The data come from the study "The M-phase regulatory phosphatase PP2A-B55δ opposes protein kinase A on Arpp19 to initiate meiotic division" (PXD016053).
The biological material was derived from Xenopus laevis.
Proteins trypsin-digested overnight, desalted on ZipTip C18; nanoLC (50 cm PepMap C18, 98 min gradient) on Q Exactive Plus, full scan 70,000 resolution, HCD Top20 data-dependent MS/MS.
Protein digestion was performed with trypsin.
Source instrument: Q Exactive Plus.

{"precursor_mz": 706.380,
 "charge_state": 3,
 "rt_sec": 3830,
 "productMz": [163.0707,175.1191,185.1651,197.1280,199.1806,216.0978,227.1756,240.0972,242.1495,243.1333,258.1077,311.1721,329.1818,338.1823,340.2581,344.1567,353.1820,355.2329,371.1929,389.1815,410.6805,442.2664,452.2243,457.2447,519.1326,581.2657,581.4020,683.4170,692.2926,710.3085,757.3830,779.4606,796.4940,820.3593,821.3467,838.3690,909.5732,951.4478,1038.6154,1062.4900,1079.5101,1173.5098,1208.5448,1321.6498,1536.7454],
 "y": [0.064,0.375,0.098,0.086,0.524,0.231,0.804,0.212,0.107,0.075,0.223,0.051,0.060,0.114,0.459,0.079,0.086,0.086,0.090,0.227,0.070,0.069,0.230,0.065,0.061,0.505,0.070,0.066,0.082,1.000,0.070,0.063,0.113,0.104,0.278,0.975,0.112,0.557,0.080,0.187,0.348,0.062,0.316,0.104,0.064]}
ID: LLLLQSQIEQLQEENYR [confident]
Modified residues: none
Monoisotopic mass: 2116.1164 Da
Bond coverage: 13 of 16
Precursor neutral mass: 2116.118 Da
Order not fixed by the main ion series: L4-Q5, S6-Q7
Peak labels: 175.1191 [y1], 199.1806 [a2], 216.0978 [int QS], 227.1756 [b2], 240.0972 [int EQ-H2O], 242.1495 [int LQ], 243.1333 [int IE], 258.1077 [int EQ], 311.1721 [int LQS-H2O], 329.1818 [int LQS], 338.1823 [y2], 340.2581 [b3], 344.1567 [int QSQ], 353.1820 [int QIE-H2O], 355.2329 [int LLQ], 371.1929 [int QIE], 410.6805 [y6-H2O^2+], 442.2664 [int LLQS], 452.2243 [y3], 581.2657 [y4], 581.4020 [b5], 692.2926 [y5-H2O], 710.3085 [y5], 779.4606 [b7-NH3], 796.4940 [b7], 820.3593 [y6-H2O], 821.3467 [y6-NH3], 838.3690 [y6], 909.5732 [b8], 951.4478 [y7], 1038.6154 [b9], 1062.4900 [y8-NH3], 1079.5101 [y8], 1208.5448 [y9], 1321.6498 [y10], 1536.7454 [y12]